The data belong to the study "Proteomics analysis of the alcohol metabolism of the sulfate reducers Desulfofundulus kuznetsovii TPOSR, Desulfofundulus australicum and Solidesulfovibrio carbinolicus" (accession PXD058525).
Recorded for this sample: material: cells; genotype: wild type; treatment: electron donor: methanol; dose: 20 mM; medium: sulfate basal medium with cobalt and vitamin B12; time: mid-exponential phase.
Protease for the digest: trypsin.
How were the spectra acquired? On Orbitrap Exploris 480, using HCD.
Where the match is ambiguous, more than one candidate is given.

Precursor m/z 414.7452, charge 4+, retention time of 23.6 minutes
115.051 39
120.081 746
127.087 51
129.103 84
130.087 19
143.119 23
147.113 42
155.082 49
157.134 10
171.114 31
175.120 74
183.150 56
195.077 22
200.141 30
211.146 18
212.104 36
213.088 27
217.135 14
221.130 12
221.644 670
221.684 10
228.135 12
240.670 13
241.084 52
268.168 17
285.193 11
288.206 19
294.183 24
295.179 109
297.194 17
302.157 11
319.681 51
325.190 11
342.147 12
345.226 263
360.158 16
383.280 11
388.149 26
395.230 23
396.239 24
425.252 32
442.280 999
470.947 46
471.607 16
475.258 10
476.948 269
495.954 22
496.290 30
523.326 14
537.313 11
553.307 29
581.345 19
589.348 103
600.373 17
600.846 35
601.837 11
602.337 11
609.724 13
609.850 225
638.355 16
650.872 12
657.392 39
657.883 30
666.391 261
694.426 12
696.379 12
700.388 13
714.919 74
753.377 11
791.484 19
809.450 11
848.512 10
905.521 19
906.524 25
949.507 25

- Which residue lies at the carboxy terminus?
  K = lysine.

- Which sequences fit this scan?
  LGGPLLRPVDDKTFK (confident, 99%)

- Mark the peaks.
  147.113 y1; 294.183 y2; 395.230 y3; 523.326 y4; 638.355 y5; 319.681 y5++; 753.377 y6; 949.507 y8; 475.258 y8++; 553.307 y9++; 609.850 y10++; 666.391 y11++; 714.919 y12++; 476.948 y12+++; 495.954 y13+++; 171.114 b2; 228.135 b3; 325.190 b4; 129.103 y1-H2O; 130.087 y1-NH3; 600.846 y10-H2O++; 657.392 y11-H2O++; 657.883 y11-NH3++; 345.226 b7-H2O++; 143.119 a2; 200.141 a3; 297.194 a4; 115.051 internal-GG; 127.087 internal-GP-CO; 155.082 internal-GP; 183.150 internal-PL-CO; 211.146 internal-PL; 212.104 internal-GGP; 268.168 internal-GPL; 383.280 internal-LLR; 120.081 imm(F); 496.290 y13+++ 13C